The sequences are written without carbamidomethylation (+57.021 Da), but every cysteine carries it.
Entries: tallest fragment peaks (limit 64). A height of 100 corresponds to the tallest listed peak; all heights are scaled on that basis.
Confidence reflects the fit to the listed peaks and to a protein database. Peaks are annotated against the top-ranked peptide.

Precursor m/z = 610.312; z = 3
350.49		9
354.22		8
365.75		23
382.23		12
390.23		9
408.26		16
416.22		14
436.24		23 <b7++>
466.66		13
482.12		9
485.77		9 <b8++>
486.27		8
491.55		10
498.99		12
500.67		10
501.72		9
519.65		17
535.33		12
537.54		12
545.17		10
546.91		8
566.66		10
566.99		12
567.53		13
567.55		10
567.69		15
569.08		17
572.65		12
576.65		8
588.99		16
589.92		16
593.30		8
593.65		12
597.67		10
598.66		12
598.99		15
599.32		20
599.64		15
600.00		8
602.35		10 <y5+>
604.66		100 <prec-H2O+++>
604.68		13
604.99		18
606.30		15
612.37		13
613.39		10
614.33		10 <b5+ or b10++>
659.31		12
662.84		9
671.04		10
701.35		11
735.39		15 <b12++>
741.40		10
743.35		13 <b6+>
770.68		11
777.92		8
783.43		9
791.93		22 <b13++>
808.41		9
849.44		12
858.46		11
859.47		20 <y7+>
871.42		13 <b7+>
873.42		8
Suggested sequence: NQRQSEQVEKNKINN
Confidence: 0.99
Modified residues: none; Calculated mass: 1827.9187 Da; Share of listed intensity explained: 27%; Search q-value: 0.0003; Species: Homo sapiens; Order taken from the database: N1-E6, E9-K10, N11-K12

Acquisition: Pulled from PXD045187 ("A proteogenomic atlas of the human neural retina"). Species sampled: Homo sapiens. Experimental condition: material: neural retina; clinical group: healthy (no visual impairment). The proteins had been digested by chymotrypsin. Measured on timsTOF Pro 2. Fragments were measured at unit resolution, so match them within 0.5 m/z.